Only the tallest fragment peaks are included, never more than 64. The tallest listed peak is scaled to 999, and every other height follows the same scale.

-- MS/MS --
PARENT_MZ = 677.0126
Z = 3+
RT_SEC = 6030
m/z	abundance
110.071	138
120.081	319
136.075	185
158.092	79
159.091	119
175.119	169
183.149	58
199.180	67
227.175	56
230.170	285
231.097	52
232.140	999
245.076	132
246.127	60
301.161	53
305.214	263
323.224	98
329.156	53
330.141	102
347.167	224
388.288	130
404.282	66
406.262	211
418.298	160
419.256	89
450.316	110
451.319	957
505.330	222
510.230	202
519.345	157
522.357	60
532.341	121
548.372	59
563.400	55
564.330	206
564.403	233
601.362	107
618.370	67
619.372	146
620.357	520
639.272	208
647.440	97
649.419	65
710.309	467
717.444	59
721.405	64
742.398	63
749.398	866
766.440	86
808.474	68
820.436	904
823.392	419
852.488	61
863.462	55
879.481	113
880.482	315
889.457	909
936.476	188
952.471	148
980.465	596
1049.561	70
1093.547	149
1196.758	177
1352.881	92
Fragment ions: 175.119 (y1+ +R), 232.140 (y2+ +G), 347.167 (y3+ +N(deam)), 510.230 (y4+ +Y), 639.272 (y5+ +E), 710.309 (y6+ +A), 823.392 (y7+ +L), 936.476 (y8+ +L), 1049.561 (y9+ +L), 406.262 (b1+ +(tmtpro)-T), 505.330 (b2+ +V), 620.357 (b3+ +D), 749.398 (b4+ +E), 820.436 (b5+ +A), 980.465 (b6+ +C(cam)), 1093.547 (b7+ +L), 158.092 (y1-NH3+), 329.156 (y3-H2O+), 330.141 (y3-NH3+), 721.405 (a4+), 952.471 (a6+), 199.180 (internal LL-CO), 227.175 (internal LL), 245.076 (internal DE), 136.075 (imm. Y), 305.214 (whole tag)
Candidate sequences:
#1 (tmtpro)-TVDEAC(cam)LLLAEYN(deam)GR | firm, 99%
Modifications: a TMTpro tag on the N-terminus, carbamidomethylation on C6 and deamidation on N13; Chemical formula: C81[13C]7H142N20[15N]2O30S; Precursor error: +0.1 ppm; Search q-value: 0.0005; Taxon: Mus musculus

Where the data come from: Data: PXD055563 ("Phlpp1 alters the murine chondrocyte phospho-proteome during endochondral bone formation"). This sample is of Mus musculus origin. Experimental condition: material: chondrocytes; extract: total protein (unenriched); fraction: 05. Cleaved with trypsin. MS/MS acquired on Orbitrap Fusion Lumos.